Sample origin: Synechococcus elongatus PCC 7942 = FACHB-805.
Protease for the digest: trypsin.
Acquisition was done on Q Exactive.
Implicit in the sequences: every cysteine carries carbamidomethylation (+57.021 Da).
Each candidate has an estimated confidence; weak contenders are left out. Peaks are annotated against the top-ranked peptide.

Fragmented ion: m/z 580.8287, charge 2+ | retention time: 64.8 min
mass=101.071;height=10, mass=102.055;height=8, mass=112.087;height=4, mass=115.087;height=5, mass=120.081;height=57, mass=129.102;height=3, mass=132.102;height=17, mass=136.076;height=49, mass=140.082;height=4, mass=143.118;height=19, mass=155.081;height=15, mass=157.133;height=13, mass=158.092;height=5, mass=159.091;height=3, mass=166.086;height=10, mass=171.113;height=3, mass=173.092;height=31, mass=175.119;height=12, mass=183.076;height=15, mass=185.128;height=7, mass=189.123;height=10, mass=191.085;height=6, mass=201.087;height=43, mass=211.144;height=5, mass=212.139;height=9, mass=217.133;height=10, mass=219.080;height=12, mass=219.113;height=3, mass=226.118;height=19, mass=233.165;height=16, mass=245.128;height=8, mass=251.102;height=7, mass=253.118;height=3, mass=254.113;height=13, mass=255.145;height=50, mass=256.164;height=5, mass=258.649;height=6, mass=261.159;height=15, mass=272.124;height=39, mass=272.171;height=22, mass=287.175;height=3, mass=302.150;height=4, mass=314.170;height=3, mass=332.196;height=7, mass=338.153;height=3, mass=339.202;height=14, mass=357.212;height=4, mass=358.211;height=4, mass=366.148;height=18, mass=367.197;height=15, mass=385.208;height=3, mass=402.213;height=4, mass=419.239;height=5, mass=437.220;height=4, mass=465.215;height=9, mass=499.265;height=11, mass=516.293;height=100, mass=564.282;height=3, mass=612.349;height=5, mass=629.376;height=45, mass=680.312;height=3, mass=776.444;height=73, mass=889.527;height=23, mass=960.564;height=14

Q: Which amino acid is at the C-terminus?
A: Arginine, written R.

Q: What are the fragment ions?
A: 175.119 y(1) +R, 272.171 y(2) +P, 419.239 y(3) +F, 516.293 y(4) +P, 629.376 y(5) +L, 776.444 y(6) +F, 889.527 y(7) +L, 960.564 y(8) +A, 201.087 b(2) +EA, 272.124 b(3) +A, 385.208 b(4) +L, 158.092 y(1)-NH3, 255.145 y(2)-NH3, 402.213 y(3)-NH3, 499.265 y(4)-NH3, 612.349 y(5)-NH3, 183.076 b(2)-H2O, 254.113 b(3)-H2O, 367.197 b(4)-H2O, 102.055 a(1), 173.092 a(2), 357.212 a(4), 157.133 int(AL-CO), 185.128 int(AL), 211.144 int(LP), 217.133 int(PF-CO), 233.165 int(LF-CO), 245.128 int(PF), 256.164 int(AAL), 261.159 int(LF), 332.196 int(ALF), 358.211 int(FLP), 112.087 immonium R-NH3, 120.081 immonium F

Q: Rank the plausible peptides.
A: EAALFLPFPR 99%